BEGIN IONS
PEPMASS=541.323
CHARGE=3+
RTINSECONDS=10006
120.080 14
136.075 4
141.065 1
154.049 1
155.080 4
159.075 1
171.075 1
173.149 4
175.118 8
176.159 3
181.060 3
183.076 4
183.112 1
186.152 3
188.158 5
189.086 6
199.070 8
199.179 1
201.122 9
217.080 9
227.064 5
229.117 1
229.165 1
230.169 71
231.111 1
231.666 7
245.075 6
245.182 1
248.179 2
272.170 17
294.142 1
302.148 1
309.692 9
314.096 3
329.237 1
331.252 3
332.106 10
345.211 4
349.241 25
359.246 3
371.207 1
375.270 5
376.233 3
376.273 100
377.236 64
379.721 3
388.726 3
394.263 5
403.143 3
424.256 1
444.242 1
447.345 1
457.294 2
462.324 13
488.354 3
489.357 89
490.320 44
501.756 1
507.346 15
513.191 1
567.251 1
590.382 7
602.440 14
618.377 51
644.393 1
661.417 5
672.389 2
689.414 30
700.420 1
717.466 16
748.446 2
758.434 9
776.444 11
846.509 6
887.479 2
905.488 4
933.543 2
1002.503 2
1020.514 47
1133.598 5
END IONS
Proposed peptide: (tmt)-FLQASEDLLK(tmt) - uncertain or (tmt)-FIQASEDLLK(tmt) - uncertain
Leucine and isoleucine cannot be told apart here.
Observed mass: 1620.947 Da
Annotated peaks for the first candidate: y1 at 376.273, y2 at 489.357, y2++ at 245.182, y3 at 602.440, y4 at 717.466, y5 at 846.509, y6 at 933.543, b1 at 377.236, b2 at 490.320, b3 at 618.377, b4 at 689.414, b5 at 776.444, b6 at 905.488, b7 at 1020.514, b8 at 1133.598, y1-NH3 at 359.246, b4-NH3 at 672.389, b5-H2O at 758.434, b6-H2O at 887.479, b7-H2O at 1002.503, a1 at 349.241, a2 at 462.324, a3 at 590.382, a4 at 661.417, a5 at 748.446, int. AS-H2O at 141.065, int. AS at 159.075, int. SE-CO at 189.086, int. SE-H2O at 199.070, int. DL-CO at 201.122, int. SE at 217.080, int. ED-H2O at 227.064, int. DL at 229.117, int. ED at 245.075, int. SED-H2O at 314.096, int. SED at 332.106, int. ASED at 403.143, imm(F) at 120.080, intact tag at 230.169

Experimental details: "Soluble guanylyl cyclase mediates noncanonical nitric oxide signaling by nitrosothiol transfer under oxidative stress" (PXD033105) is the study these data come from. Organisms in this study: Mus musculus and Rattus norvegicus. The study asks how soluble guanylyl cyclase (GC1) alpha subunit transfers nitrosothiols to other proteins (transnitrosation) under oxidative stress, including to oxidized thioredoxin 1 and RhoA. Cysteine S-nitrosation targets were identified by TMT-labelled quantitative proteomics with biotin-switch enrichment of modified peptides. Proteins digested with trypsin, TMT 10-plex labelled, pooled, high-pH RP fractionated; biotinylated (formerly S-nitrosated) peptides enriched by avidin affinity; nano-LC C18 on Orbitrap, data-dependent CID MS/MS. Proteins were proteolysed with trypsin. The mass spectrometer was Q Exactive HF.